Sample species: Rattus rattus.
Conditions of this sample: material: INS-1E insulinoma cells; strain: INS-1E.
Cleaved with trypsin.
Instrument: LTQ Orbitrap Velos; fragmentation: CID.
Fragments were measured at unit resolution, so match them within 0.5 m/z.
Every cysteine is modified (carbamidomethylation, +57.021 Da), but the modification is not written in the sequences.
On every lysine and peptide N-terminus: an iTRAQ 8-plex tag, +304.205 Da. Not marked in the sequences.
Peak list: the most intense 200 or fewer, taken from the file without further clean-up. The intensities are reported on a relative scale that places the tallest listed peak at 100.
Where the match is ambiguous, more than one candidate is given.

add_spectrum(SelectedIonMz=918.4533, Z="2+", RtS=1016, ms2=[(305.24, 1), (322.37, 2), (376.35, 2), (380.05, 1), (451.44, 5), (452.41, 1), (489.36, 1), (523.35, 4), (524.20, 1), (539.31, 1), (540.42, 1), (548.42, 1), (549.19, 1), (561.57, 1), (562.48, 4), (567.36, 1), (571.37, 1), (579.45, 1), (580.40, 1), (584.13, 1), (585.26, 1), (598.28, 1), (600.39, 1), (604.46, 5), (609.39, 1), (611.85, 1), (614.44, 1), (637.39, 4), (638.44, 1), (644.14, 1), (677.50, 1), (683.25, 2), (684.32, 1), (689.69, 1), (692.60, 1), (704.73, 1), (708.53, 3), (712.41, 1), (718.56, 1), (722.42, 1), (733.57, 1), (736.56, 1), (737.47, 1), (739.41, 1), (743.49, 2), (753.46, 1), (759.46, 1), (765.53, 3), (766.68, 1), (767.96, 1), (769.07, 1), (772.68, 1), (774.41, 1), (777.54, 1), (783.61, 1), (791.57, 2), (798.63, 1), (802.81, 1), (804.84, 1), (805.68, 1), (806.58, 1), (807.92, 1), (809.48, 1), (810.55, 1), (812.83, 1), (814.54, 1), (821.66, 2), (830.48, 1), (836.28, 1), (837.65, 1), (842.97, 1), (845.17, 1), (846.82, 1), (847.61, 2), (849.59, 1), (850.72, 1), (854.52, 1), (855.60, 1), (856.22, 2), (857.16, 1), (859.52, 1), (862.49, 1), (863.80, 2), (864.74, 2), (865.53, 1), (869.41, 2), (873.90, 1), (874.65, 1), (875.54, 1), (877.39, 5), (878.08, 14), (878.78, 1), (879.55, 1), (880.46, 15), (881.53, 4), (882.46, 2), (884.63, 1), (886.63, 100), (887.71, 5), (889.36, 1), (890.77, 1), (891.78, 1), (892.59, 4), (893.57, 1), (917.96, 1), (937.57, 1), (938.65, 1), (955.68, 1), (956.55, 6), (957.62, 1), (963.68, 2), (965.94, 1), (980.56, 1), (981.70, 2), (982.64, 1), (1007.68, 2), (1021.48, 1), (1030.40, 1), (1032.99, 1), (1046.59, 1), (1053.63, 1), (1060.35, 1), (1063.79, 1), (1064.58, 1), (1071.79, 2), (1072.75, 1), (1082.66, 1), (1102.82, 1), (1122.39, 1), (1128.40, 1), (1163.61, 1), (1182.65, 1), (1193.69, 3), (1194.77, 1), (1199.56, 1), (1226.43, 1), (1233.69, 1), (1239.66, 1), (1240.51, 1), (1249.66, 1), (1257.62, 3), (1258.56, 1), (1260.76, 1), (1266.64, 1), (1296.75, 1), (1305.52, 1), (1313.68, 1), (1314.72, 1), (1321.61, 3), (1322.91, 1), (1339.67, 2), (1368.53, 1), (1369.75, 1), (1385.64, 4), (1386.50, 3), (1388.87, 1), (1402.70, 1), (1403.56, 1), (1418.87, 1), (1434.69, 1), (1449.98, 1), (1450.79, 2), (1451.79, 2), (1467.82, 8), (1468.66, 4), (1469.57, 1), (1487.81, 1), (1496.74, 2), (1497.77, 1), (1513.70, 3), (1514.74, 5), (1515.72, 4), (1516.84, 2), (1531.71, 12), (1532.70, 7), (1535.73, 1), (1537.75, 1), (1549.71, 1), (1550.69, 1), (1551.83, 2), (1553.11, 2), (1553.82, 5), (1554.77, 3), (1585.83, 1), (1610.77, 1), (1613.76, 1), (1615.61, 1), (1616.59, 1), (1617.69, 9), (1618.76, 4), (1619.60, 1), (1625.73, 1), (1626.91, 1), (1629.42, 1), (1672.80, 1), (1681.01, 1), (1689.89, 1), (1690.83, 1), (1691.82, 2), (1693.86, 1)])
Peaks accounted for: 451.44 y1+ +K, 708.53 y3+ +EQ, 956.55 y5+ +TM(ox), 523.35 b1+ +W(diox), 637.39 b2+ +N, 765.53 b3+ +Q, 880.46 b4+ +D, 981.70 b5+ +T, 1257.62 b7+ +M(ox)E, 1385.64 b8+ +Q, 562.48 y2-NH3+, 452.41 y1+ M+1, 524.20 b1+ M+1, 638.44 b2+ M+1, 766.68 b3+ M+1, 881.53 b4+ M+1, 957.62 y5+ M+1, 982.64 b5+ M+1, 1258.56 b7+ M+1, 1386.50 b8+ M+1
First choice: W(diox)NQDTM(ox)EQK
Certainty: uncertain, 40%
Precursor neutral mass: 1834.892 Da